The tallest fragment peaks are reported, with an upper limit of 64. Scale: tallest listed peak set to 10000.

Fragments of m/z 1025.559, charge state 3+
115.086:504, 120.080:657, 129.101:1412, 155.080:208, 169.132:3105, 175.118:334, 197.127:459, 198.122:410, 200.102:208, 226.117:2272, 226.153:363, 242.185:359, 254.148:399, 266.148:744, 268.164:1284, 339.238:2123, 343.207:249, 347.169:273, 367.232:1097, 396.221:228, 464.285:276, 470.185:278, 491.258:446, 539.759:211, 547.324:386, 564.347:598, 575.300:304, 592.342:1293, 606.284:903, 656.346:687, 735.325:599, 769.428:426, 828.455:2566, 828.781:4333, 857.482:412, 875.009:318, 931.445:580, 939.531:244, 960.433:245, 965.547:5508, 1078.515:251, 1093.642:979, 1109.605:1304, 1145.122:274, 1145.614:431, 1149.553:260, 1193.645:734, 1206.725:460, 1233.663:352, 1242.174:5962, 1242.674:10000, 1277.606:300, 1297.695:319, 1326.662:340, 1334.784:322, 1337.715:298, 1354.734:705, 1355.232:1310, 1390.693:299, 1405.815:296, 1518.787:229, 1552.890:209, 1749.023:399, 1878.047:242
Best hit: LGPVPQPPAPQDEPVFAQLKPVLGAANPAR
Probability correct: 99%
Mods: none
Elemental formula: C141H224N38O39
Calculated monoisotopic mass: 3073.6713 Da
Share of listed intensity explained: 80%
Backbone bonds with an ion: 19 of 29
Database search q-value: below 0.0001
Protein: Krueppel-like factor 5 (KLF5, Q13887)
Peak assignments:
m/z 120.080: F immonium
m/z 155.080: GP internal
m/z 169.132: PV-CO internal
m/z 175.118: y(1)
m/z 197.127: PV internal
m/z 198.122: PQ-CO internal
m/z 200.102: AQ internal
m/z 226.117: PQ internal
m/z 226.153: KP internal
m/z 242.185: LK internal
m/z 254.148: GPV internal
m/z 266.148: PPA internal
m/z 268.164: b(3)
m/z 339.238: a(4)
m/z 343.207: y(3)
m/z 347.169: FAQ internal
m/z 367.232: b(4)
m/z 464.285: b(5)
m/z 470.185: PQDE internal
m/z 491.258: PQPPA internal
m/z 547.324: y(11)++
m/z 564.347: a(6)
m/z 592.342: b(6)
m/z 606.284: PPAPQD internal
m/z 656.346: y(7)
m/z 769.428: y(8)
m/z 857.482: b(9)
m/z 875.009: y(17)++
m/z 939.531: y(18)++
m/z 965.547: y(10)
m/z 1093.642: y(11)
m/z 1109.605: y(21)++
m/z 1145.122: y(22)++
m/z 1145.614: y(22)++ 13C
m/z 1193.645: y(23)++
m/z 1206.725: y(12)
m/z 1233.663: y(24)-NH3++
m/z 1242.174: y(24)++
m/z 1242.674: y(24)++ 13C
m/z 1297.695: y(25)-NH3++
m/z 1326.662: b(13)
m/z 1334.784: y(13)
m/z 1354.734: y(26)++
m/z 1355.232: y(26)++ 13C
m/z 1405.815: y(14)
m/z 1552.890: y(15)
m/z 1749.023: y(17)
m/z 1878.047: y(18)

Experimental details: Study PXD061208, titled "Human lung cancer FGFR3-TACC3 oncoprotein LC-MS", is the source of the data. Sampled organism(s): Homo sapiens. The sample: strain: A549; material: cell lysate immunoprecipitate; extract: anti-FLAG immunoprecipitation. Protein digestion was performed with trypsin. Fragmentation by HCD; spectra measured on Orbitrap Exploris 480.